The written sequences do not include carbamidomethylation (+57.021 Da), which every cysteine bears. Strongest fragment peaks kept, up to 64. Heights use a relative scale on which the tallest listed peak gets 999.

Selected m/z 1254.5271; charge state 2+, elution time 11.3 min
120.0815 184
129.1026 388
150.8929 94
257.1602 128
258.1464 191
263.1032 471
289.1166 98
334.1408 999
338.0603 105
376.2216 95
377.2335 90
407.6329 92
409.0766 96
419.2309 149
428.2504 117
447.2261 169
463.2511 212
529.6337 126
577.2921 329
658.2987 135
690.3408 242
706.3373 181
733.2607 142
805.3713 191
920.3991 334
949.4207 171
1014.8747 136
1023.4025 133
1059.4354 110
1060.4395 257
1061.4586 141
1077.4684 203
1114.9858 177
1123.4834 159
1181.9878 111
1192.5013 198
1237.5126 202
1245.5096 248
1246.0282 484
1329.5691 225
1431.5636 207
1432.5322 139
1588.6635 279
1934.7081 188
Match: FDALKDDDSGDHDQNEENSTQK
Confidence: firm
Modifications: none
Molecular formula: C100H150N30O46
Calculated mass: 2507.0320 Da
Mass error: +3.0 ppm
Explained intensity: 78%
Cleavages seen: 14 of 21
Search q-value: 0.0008
Peaks accounted for:
- imm. F, 120.0815
- y1-H2O, 129.1026
- y2-H2O, 257.1602
- y2-NH3, 258.1464
- b2, 263.1032
- b3, 334.1408
- y3, 376.2216
- a4, 419.2309
- int(DALK), 428.2504
- b4, 447.2261
- y4, 463.2511
- y5, 577.2921
- b6, 690.3408
- y6, 706.3373
- b7, 805.3713
- b8, 920.3991
- y8, 949.4207
- b18-NH3 2+, 1014.8747
- b18 2+, 1023.4025
- y9-NH3, 1060.4395
- y9, 1077.4684
- y20 2+, 1123.4834
- y10, 1192.5013
- precursor-H2O 2+, 1245.5096
- precursor-NH3 2+, 1246.0282
- y11, 1329.5691
- b13, 1431.5636
- y14, 1588.6635

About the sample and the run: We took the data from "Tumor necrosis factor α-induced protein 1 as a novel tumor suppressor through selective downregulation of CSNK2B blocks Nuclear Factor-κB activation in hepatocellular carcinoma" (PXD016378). The biological material was derived from Homo sapiens. The study examines TNFAIP1 as a tumor suppressor in hepatocellular carcinoma acting through CSNK2B and NF-κB. Interaction partners of Myc-tagged TNFAIP1 were pulled down from MHCC97H cells by anti-Myc co-immunoprecipitation and identified by LC-MS/MS. Sample details: strain: MHCC97H; material: cells; genotype: overexpression of Myc-tagged TNFAIP1; treatment: anti-Myc co-immunoprecipitation; extract: anti-Myc pull-down, in-gel tryptic digest. enzyme=trypsin. Measured on Q Exactive HF-X (HCD).